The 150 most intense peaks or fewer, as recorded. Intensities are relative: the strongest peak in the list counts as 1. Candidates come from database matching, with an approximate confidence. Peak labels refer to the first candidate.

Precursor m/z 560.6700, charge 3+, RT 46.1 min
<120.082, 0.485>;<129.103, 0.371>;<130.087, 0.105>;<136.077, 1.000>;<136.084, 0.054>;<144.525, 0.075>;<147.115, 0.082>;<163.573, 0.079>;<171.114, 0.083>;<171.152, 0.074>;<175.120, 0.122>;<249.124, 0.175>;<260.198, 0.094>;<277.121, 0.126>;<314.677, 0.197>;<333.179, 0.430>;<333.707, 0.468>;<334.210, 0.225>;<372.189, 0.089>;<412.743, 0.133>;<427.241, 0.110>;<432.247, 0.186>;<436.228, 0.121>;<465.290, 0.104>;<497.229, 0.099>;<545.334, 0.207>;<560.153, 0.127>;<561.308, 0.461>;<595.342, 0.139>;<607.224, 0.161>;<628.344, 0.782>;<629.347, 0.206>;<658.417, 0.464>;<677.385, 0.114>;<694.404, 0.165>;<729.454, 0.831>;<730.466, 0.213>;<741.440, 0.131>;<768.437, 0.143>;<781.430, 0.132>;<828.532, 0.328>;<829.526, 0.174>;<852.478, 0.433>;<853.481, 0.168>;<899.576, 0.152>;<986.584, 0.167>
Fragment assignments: y(1)-H2O = 129.103 | y(1)-NH3 = 130.087 | y(1) = 147.115 | b(1) = 171.114 | y(3) = 333.179 | y(4) = 432.247 | y(5) = 545.334 | b(5) = 595.342 | y(6) = 658.417 | y(14)++ = 677.385 | b(6) = 694.404 | y(7) = 729.454 | b(7) = 781.430 | y(8) = 828.532 | b(8) = 852.478 | b(8) isotope = 853.481 | y(9) = 899.576 | y(10) = 986.584
Candidates: {"(ac)-KRPNGVSAVALLVGEK": "99%"}
Formula: C74H130N22O22
Error: +9.0 ppm
Species: Homo sapiens
Measured neutral mass: 1678.988 Da

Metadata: This sample is of Homo sapiens origin. enzyme=trypsin. The experiment used HCD for fragmentation.